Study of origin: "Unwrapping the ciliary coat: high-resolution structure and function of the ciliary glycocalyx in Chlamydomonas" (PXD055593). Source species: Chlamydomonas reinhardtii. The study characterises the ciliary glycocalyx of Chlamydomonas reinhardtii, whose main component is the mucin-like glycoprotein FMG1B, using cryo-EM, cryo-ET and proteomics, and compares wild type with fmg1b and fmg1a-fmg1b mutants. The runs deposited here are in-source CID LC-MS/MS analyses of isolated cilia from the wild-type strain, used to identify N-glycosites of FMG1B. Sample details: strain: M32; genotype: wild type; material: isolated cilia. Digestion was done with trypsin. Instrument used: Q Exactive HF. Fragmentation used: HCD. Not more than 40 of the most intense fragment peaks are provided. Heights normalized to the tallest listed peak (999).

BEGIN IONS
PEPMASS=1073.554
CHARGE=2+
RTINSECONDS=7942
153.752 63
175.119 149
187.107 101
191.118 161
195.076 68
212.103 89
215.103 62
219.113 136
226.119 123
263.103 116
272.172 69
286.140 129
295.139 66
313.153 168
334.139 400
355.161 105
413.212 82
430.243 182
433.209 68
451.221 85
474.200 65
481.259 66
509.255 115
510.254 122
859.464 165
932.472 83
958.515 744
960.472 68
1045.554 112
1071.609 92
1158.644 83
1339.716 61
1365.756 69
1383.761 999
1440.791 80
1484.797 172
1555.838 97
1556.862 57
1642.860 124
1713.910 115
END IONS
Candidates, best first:
1. AFDVASATPQSIVSATAVGPTR 90%
Chemical formula: C93H152N26O32
Identified fragments: y14 at 1383.761 | y10 at 958.515 | b3 at 334.139 | y4 at 430.243 | y15 at 1484.797 | int(PQS) at 313.153 | y9 at 859.464 | a2 at 191.118 | y1 at 175.119 | b2 at 219.113 | int(DVA) at 286.140 | y17 at 1642.860 | int(PQ) at 226.119 | int(FD) at 263.103 | y18 at 1713.910 | int(VS) at 187.107 | y16 at 1555.838 | y11 at 1071.609 | y12 at 1158.644 | y4-NH3 at 413.212 | y14-H2O at 1365.756 | b4 at 433.209 | int(PQS-H2O) at 295.139 | int(DV) at 215.103